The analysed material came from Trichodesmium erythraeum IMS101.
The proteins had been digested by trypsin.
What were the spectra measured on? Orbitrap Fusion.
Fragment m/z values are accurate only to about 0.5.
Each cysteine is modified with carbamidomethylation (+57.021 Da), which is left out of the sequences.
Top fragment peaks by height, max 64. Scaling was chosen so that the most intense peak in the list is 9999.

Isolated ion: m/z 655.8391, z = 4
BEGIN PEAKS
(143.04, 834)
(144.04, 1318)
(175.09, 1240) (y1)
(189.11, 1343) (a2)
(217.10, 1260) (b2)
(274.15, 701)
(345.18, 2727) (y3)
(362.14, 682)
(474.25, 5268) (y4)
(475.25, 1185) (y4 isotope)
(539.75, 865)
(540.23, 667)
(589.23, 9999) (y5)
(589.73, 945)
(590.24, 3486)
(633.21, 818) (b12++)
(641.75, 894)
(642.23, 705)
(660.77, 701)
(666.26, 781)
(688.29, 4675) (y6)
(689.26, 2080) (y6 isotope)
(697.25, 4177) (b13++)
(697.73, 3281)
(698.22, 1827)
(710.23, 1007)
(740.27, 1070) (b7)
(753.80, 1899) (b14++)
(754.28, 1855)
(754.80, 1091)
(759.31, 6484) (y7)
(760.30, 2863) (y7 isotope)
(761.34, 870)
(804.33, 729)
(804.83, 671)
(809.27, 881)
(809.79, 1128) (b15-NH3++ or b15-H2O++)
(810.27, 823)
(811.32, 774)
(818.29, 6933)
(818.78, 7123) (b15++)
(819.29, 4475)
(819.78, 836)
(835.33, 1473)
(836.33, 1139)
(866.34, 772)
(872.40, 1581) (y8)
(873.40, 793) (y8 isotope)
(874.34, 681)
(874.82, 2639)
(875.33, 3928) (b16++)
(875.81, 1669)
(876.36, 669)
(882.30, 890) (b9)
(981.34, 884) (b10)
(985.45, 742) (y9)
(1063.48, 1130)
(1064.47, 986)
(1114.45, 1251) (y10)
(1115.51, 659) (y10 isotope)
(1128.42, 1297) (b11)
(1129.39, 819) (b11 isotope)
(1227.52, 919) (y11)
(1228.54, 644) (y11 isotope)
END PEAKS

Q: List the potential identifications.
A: DTVDATHAAVFHQIELLAVDEGLR
Confidence: 0.99
Next best: none

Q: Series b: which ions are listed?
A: b2, b7, b9, b10, b11, b12, b13, b14, b15 and b16.

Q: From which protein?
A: Phenylalanine--tRNA ligase alpha subunit (pheS, Q10YV2), residues 203 to 226.

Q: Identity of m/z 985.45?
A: The ion observed at m/z 985.45 is y9. It represents the last 9 residues (LLAVDEGLR), charge 1+.

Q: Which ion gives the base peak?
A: m/z 589.23, ion y5, the last 5 residues (DEGLR), charge 1+.